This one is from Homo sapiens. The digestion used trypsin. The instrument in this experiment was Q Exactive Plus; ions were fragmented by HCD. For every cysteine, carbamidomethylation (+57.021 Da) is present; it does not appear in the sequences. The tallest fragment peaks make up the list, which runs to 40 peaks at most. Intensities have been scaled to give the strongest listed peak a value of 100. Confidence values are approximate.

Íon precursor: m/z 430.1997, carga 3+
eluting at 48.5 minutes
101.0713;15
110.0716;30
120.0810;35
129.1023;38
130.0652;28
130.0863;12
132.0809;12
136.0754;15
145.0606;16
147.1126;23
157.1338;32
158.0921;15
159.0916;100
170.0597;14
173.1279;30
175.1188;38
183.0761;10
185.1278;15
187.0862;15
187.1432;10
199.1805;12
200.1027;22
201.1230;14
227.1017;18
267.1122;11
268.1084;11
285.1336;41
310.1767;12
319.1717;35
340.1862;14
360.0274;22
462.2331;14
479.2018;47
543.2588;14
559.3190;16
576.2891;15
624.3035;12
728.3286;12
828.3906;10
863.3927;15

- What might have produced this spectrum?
  FHPELWCSGR
ID confidence: 99%

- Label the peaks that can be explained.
  159.0916: imm(W); 479.2018: y4; 285.1336: b2; 175.1188: y1; 120.0810: imm(F); 319.1717: y3; 110.0716: imm(H); 227.1017: internal PE; 145.0606: internal SG; 158.0921: y1-17; 340.1862: internal PEL

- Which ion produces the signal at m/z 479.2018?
  The identity of the m/z 479.2018 peak is y4: the last 4 residues (CSGR), charge 1+.

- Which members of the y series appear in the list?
  y1, y3 and y4.

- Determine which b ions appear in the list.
  b2.

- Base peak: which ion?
  That peak, m/z 159.0916, is imm(W): the immonium ion of tryptophan.